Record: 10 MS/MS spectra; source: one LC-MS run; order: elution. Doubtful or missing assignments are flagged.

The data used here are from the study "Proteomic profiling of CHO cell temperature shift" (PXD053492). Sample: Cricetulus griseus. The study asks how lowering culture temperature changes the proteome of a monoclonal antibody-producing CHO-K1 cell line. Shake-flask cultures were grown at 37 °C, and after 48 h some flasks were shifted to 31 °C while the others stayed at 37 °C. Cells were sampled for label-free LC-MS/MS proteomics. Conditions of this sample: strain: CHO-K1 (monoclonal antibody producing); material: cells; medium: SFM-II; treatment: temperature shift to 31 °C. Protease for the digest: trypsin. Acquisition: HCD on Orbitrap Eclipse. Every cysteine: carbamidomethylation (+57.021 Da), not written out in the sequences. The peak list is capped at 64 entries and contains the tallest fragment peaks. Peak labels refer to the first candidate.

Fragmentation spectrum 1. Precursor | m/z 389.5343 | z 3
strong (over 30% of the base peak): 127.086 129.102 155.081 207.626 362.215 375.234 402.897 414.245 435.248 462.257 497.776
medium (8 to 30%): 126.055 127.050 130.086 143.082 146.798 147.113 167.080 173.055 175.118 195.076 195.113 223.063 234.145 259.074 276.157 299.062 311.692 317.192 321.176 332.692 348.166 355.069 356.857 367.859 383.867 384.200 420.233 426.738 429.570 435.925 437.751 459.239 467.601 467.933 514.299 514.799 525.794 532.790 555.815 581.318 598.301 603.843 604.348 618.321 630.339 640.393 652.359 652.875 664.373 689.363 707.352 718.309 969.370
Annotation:
- 175.12: y1+
- 311.69: y5++
- 362.22: y6++
- 426.74: y7++
- 462.26: y8++
- 497.78: y9++
- 173.06: b2+
Peptide: GDAAETPPRPR (99%)
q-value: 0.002

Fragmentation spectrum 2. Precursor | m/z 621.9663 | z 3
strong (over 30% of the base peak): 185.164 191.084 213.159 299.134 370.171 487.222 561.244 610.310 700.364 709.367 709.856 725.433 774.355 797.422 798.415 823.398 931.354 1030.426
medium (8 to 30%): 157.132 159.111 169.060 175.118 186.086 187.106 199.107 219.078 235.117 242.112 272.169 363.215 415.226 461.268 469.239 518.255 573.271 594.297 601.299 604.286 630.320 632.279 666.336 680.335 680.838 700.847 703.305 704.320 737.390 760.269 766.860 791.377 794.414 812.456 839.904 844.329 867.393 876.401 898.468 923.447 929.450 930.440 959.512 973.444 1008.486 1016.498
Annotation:
- 175.12: y1+
- 700.36: y8+
- 797.42: y9+
- 898.47: y10+
- 610.31: y13++
- 601.30: y13-H2O++
- 700.85: y15-NH3++
- 867.39: y17-NH3++
Peptide: IW(diox)DPTPSHTPAGAATPGR (40%)

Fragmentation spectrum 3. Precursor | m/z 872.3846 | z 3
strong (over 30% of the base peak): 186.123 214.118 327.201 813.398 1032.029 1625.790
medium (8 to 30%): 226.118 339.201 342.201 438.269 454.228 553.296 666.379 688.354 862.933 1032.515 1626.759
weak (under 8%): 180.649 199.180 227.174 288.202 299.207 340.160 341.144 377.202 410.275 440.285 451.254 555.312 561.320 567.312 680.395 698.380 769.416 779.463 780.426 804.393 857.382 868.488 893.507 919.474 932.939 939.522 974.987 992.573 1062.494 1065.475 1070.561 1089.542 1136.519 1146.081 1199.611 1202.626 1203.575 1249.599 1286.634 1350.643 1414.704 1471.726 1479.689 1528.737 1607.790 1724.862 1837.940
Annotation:
- 288.20: y2+
- 1203.58: y10+
- 932.94: y16++
- 1062.49: y18++
Peptide: GDDGFCVFESNAIAHYVSNEDLR (40%)

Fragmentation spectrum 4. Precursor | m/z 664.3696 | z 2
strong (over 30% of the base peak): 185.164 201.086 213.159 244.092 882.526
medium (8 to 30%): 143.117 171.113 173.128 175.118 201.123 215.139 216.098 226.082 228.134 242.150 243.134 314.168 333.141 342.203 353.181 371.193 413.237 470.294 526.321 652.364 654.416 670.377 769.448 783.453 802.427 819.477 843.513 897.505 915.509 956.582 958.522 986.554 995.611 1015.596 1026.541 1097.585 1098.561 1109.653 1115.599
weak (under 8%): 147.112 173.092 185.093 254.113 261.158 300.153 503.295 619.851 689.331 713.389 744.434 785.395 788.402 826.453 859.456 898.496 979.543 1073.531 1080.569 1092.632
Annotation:
- 333.14: y3+
- 802.43: y7+
- 915.51: y8+
- 986.55: y9+
- 1115.60: y10+
- 213.16: b2+
- 342.20: b3+
- 413.24: b4+
- 526.32: b5+
- 654.42: b6+
- 769.45: b7+
- 882.53: b8+
- 995.61: b9+
- 1109.65: b10+
- 619.85: b11++
- 201.09: y2-H2O+
- 785.40: y7-NH3+
- 897.51: y8-H2O+
- 898.50: y8-NH3+
- 1097.59: y10-H2O+
- 1098.56: y10-NH3+
- 1092.63: b10-NH3+
- 185.16: a2+
- 215.14: internal-LE-CO
- 216.10: internal-NE-CO
- 226.08: internal-NE-H2O
- 228.13: internal-IN
- 243.13: internal-LE
- 244.09: internal-NE
- 314.17: internal-LEA
- 470.29: internal-LKDL
Peptide: VLEALKDLINEA (99%)
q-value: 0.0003 | Species: Cricetulus griseus

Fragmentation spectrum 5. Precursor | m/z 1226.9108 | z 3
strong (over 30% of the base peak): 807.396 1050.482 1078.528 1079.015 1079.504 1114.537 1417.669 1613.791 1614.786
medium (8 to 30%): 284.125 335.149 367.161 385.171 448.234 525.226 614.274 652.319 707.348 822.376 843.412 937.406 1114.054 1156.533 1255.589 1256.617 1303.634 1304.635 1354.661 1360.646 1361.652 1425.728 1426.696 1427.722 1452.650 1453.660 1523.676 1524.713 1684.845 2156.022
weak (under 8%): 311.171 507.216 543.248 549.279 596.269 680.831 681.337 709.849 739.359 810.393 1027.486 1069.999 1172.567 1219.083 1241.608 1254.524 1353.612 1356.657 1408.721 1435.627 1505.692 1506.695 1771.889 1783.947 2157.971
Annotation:
- 335.15: y2+
- 448.23: y3+
- 549.28: y4+
- 707.35: y6+
- 822.38: y7+
- 937.41: y8+
- 1050.48: y9+
- 1303.63: y12+
- 652.32: y12++
- 1360.65: y13+
- 680.83: y13++
- 1417.67: y14+
- 1613.79: y16+
- 807.40: y16++
- 1684.85: y17+
- 1771.89: y18+
- 2156.02: y22+
- 1078.53: y22++
- 1114.05: y23++
- 1254.52: b13+
- 1353.61: b14+
- 1452.65: b15+
- 1523.68: b16+
- 1070.00: y22-NH3++
- 1027.49: b12-H3PO4+
- 1156.53: b13-H3PO4+
- 1354.66: b15-H3PO4+
- 1425.73: b16-H3PO4+
- 1505.69: b16-H2O+
- 284.13: internal-PEG
- 311.17: internal-PVGG
- 385.17: internal-PEGT
- 681.34: y13++ iso1
- 1304.64: y12+ iso1
- 1361.65: y13+ iso1
- 1453.66: b15+ iso1
- 1506.70: b16-H2O+ iso1
- 1614.79: y16+ iso1
Peptide: LAS(ph)PSGSTSSGLEVVAPEGTSAPVGGPGVLDDSATICR (40%) / LASPS(ph)GSTSSGLEVVAPEGTSAPVGGPGVLDDSATICR (15%) / LASPSGS(ph)TSSGLEVVAPEGTSAPVGGPGVLDDSATICR (15%) / LASPSGSTS(ph)SGLEVVAPEGTSAPVGGPGVLDDSATICR (10%)

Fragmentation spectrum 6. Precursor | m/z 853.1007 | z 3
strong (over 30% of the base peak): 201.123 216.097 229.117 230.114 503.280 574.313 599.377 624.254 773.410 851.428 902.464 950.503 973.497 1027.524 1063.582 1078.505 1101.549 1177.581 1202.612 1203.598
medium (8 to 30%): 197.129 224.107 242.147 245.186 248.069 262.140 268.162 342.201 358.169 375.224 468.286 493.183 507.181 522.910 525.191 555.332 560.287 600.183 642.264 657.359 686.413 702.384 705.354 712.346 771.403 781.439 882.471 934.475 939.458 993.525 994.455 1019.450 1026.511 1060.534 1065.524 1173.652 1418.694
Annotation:
- 262.14: y2+
- 375.22: y3+
- 503.28: y4+
- 574.31: y5+
- 773.41: y7+
- 902.46: y8+
- 973.50: y9+
- 1101.55: y10+
- 1202.61: y11+
- 1027.52: b9+
- 882.47: b8-NH3+
- 358.17: internal-QTQ
Peptide: ELINSLQTQLSQTQAEQAAQLDK (90%)
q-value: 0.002

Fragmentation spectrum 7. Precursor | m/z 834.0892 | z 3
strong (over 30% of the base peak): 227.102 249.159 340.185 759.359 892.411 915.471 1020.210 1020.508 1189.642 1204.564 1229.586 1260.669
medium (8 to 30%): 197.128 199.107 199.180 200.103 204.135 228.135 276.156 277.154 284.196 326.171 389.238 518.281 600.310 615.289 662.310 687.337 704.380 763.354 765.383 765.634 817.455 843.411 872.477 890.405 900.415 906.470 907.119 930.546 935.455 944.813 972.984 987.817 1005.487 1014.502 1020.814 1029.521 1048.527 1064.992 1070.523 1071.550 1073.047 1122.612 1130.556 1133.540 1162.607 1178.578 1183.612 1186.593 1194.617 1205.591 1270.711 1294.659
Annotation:
- 204.14: y2+
- 662.31: y6+
- 763.35: y7+
- 892.41: y8+
- 1005.49: y9+
- 1133.54: y10+
- 1204.56: y11+
- 1073.05: y20++
- 228.14: b2+
- 600.31: b5+
- 1070.52: b10+
- 1183.61: b11+
- 1186.59: y11-H2O+
Peptide: VQQMIGQIDGLIAQLETSQQN(deam)GK (80%) / VQQMIGQIDGLIAQLETSQQ(deam)NGK (10%) / VQQMIGQIDGLIAQLETSQ(deam)QNGK (5%)

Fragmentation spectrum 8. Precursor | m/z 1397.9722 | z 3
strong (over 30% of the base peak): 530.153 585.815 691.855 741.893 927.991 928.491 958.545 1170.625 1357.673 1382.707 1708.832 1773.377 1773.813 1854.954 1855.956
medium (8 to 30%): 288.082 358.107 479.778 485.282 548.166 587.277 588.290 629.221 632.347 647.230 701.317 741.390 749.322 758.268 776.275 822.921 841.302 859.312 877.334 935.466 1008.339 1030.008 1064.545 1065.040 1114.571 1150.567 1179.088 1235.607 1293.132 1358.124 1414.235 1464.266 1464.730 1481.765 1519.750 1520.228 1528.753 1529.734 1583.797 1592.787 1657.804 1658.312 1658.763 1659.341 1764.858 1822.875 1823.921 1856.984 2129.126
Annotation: no assignments
Peptide: unassigned

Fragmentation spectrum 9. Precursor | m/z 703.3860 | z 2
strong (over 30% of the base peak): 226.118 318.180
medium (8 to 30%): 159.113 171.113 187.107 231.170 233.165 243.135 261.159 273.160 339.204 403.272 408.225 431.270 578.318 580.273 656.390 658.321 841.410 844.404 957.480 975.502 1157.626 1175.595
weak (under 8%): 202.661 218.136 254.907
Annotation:
- 231.17: y2+
- 656.39: y6+
- 171.11: b2+
- 318.18: b3+
- 431.27: b4+
- 975.50: b9+
- 1175.60: b11+
- 957.48: b9-H2O+
- 403.27: a4+
- 159.11: internal-SV-CO
- 187.11: internal-SV
- 226.12: internal-PQ
- 233.17: internal-IF-CO
- 261.16: internal-IF
- 339.20: internal-PQL
- 408.23: internal-FIF
Peptide: GIFIFGDPQLSVI (99%)
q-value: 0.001 | Species: Cricetulus griseus

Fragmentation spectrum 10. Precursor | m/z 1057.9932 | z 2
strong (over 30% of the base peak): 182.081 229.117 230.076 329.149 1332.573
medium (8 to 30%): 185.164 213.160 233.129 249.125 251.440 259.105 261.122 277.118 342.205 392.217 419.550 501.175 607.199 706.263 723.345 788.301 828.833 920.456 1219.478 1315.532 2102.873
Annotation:
- 182.08: y1+
- 329.15: y2+
- 230.08: b2+
- 607.20: b5+
- 706.26: b6+
- 1219.48: b11+
- 1332.57: b12+
- 788.30: b7-NH3+
- 1315.53: b12-NH3+
- 185.16: internal-LV-CO
- 213.16: internal-LV
- 229.12: internal-DI
- 249.13: internal-EF-CO
- 259.11: internal-EF-H2O
- 277.12: internal-EF
- 342.21: internal-DII
Peptide: DNFDDVVNNADIILVEFY (90%)
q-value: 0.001